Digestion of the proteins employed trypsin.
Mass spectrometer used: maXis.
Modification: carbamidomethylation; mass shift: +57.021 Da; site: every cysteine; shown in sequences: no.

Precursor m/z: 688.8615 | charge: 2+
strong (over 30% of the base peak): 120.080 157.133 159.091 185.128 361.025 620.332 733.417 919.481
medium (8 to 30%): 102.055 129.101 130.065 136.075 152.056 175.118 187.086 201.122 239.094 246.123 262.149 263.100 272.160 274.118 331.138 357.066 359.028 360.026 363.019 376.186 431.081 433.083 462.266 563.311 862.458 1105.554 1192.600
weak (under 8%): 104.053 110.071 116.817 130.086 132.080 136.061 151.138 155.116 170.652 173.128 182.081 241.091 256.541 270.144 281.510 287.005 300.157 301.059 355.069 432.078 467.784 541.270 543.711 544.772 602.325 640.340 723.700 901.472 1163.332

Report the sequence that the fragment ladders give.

The precursor sits at m/z 688.8615 with charge 2+, so the neutral mass is 1375.708 Da.

From the C-terminus, the y series, with water plus one proton (19.018) as its origin:
y1 175.118: +156.100 = R
y2 262.149: +87.031 = S
y4 462.266: +200.117 = a gap consistent with L/I + S, or T + V
y5 563.311: +101.045 = T
y6 620.332: +57.021 = G
y7 733.417: +113.085 = L/I
y8 862.458: +129.041 = E
y9 919.481: +57.023 = G
y10 1105.554: +186.073 = W
y11 1192.600: +87.046 = S
Interval from the last y ion to the full peptide (MH+): 184.12 = a gap consistent with A + L/I

b ions, from the N-terminus, starting at a proton (1.007):
b2 185.128: +184.121 = a gap consistent with A + L/I
b3 272.160: +87.032 = S

Combined: {184.121}SWGELGT{200.117}SR. These steps give only the mass of each gap. Any L could be I.

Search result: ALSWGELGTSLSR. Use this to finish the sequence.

Gap 184.121 -> AL (184.121)
Gap 200.117 -> SL (200.116)
Peptide mass: 1375.710 Da (calculated).

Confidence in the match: 0.99
Fragment annotation: 102.055: immonium E | 157.133: a2 | 159.091: immonium W | 173.128: internal LS-CO | 175.118: y1 | 185.128: b2 | 201.122: internal LS | 246.123: internal SW-CO | 262.149: y2 | 272.160: b3 | 274.118: internal SW | 331.138: internal SWG | 462.266: y4 | 544.772: y10-NH3++ | 563.311: y5 | 602.325: y6-H2O | 620.332: y6 | 733.417: y7 | 862.458: y8 | 901.472: y9-H2O | 919.481: y9 | 1105.554: y10 | 1192.600: y11